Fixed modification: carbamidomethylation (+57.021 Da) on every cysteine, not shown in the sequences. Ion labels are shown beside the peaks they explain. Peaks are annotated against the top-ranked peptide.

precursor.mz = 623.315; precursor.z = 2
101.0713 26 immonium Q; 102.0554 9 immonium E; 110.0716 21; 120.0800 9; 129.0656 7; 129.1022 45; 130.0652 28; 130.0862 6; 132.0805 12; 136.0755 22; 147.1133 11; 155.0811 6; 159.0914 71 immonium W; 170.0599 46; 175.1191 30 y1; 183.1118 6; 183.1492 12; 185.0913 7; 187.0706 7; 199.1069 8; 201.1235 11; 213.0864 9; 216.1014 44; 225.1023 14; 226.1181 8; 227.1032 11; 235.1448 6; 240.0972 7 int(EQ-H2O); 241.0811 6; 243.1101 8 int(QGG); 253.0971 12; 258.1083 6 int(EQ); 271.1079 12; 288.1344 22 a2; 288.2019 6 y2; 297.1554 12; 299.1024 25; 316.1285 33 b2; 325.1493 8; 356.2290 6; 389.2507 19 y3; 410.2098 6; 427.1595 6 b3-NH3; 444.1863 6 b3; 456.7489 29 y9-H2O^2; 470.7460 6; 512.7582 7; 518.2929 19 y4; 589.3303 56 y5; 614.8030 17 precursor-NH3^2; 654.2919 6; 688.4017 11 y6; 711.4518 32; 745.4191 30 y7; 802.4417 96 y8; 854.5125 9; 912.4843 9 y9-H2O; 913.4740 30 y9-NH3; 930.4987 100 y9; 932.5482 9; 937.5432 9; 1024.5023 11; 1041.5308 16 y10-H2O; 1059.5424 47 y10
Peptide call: WEQGGVAETLR 99%
Modifications: none | Calculated mass: 1244.6149 Da | Matched intensity: 57% | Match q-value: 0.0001 | Measured neutral mass: 1244.615 Da | Order not fixed by the main ion series: none

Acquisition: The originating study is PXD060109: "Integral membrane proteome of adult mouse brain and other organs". The sample was taken from Mus musculus. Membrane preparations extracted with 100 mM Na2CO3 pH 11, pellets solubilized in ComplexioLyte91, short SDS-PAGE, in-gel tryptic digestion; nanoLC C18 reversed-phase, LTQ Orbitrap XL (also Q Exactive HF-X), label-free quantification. Sample details: genotype: wild type; material: intestine; extract: integral membrane fraction (carbonate-extracted); time: adult. The digestion used trypsin.